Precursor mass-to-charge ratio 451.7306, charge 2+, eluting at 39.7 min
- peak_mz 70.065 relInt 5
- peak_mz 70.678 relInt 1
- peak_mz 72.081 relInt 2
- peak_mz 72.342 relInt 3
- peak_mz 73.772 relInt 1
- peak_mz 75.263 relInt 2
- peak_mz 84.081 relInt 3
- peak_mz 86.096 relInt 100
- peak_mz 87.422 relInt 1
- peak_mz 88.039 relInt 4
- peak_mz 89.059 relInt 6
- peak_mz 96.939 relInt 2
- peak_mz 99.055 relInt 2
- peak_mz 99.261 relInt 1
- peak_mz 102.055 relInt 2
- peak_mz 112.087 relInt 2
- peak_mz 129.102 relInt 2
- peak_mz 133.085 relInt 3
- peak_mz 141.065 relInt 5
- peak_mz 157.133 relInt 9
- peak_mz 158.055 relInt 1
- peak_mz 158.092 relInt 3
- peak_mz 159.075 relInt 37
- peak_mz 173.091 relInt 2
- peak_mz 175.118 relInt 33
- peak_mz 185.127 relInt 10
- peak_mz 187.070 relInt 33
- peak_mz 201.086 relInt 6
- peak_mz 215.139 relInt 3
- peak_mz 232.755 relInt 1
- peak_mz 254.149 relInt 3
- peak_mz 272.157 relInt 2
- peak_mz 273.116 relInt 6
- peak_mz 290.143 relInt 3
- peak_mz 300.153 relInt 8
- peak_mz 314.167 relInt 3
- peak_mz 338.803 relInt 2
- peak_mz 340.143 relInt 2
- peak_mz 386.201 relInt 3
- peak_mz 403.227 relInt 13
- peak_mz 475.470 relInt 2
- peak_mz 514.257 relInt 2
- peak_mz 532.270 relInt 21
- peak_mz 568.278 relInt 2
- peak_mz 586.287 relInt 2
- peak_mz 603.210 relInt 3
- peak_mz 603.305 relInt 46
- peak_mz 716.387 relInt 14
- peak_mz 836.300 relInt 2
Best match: DALAEIDR
Confidence: secure
PTMs: none; Chemical formula: C37H63N11O15; Calculated monoisotopic mass: 901.4505 Da; Matched intensity: 85%; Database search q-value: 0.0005; Stretches of unproven order: D1-A2
Peak annotations: 86.096 (imm(L/I)), 603.305 (y5), 159.075 (a2), 175.118 (y1), 187.070 (b2), 532.270 (y4), 716.387 (y6), 403.227 (y3), 185.127 (AL internal), 157.133 (AL-CO internal), 300.153 (b3), 273.116 (y2-NH3), 201.086 (AE internal), 88.039 (a1), 386.201 (y3-NH3), 290.143 (y2), 314.167 (LAE internal), 158.092 (y1-NH3), 102.055 (imm(E)), 514.257 (y4-H2O), 272.157 (a3), 112.087 (imm(R-NH3)), 173.091 (AE-CO internal)

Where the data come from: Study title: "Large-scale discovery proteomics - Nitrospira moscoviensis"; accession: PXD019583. Species sampled: Nitrospira moscoviensis. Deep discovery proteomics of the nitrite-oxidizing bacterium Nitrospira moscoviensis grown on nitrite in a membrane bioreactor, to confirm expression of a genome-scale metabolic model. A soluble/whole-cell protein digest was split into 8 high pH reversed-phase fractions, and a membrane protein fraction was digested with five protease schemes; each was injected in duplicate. Sample conditions: run type: fraction series; strain: M-1; genome: NZ_CP011801.1; material: cells; medium: NOB mineral salts medium with nitrite; setting: membrane bioreactor, steady state; extract: soluble protein fraction, high pH reversed-phase fractionated; fraction: high pH fraction 1. The peptides result from digestion with trypsin. Instrument = Q Exactive.